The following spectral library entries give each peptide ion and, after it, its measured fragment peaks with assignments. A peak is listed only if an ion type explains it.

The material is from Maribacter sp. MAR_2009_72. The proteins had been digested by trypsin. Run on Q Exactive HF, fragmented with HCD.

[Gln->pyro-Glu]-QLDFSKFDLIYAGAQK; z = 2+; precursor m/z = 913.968
129.103 860 y1-H2O
130.086 179 y1-NH3
136.076 429 imm Y
147.113 314 y1
200.103 170 internal AQ
216.135 331 internal SK
235.108 225 internal FS
257.161 207 y2-H2O
258.145 401 y2-NH3
275.172 247 y2
340.151 267 b3
346.210 173 y3
403.230 671 y4
459.225 200 a4
474.268 569 y5
487.217 202 b4
556.235 135 b5-H2O
574.249 307 b5
627.354 142 y11²⁺
637.330 953 y6
744.405 156 y13²⁺
750.417 350 y7
831.406 173 b7-H2O
849.416 229 b7
863.503 343 y8
905.463 178 prec-NH3²⁺
964.439 336 b8
978.527 545 y9
1077.524 228 b9
1125.594 999 y10
1190.613 375 b10
1253.685 313 y11
1340.721 227 y12
P(correct): 0.99

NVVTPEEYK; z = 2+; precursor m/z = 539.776
84.081 642 imm K-NH3
101.108 75 imm K
129.102 465 y1-H2O
130.086 182 y1-NH3
136.076 143 imm Y
147.112 266 y1
186.123 999 a2
214.118 408 b2
310.176 111 y2
333.160 71 y5²⁺
356.143 84 internal PEE
665.313 326 y5
766.365 170 y6
865.430 236 y7
P(correct): 0.99

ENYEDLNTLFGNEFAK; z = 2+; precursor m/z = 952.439
136.076 999 imm Y
147.113 361 y1
201.124 166 y2-NH3
216.098 274 a2
218.150 174 y2
226.082 403 b2-H2O
244.092 635 b2
293.113 255 internal YE
329.182 112 internal LNT
365.220 261 y3
389.147 327 b3-H2O
407.157 238 b3
408.139 265 internal YED
476.250 123 y4-H2O
494.258 163 y4
518.190 153 b4-H2O
608.304 126 y5
633.214 226 b5-H2O
665.325 864 y6
746.297 117 b6-H2O
812.392 928 y7
925.480 600 y8
1026.526 621 y9
1123.540 190 y10-NH3
1140.568 690 y10
1253.660 336 y11
1351.655 154 y12-NH3
1368.681 476 y12
1480.694 113 y13-NH3
1497.727 221 y13
1660.790 105 y14
P(correct): 0.99